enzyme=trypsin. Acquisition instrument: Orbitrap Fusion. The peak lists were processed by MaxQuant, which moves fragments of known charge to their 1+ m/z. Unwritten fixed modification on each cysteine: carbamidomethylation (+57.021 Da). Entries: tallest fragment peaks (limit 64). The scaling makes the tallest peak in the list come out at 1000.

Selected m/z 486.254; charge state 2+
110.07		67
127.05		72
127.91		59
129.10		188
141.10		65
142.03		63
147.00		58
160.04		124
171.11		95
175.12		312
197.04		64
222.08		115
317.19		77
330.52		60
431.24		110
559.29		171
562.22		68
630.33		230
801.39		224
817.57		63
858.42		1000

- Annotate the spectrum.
  175.12 y1 +R | 317.19 y3 +AA | 431.24 y4 +N | 559.29 y5 +Q | 630.33 y6 +A | 801.39 y8 +GN | 858.42 y9 +G | 171.11 b2 +IG

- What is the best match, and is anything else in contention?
  IGGNAQNAAR
Posterior probability: 0.99

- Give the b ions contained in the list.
  b2.

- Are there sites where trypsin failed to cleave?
  Zero missed sites.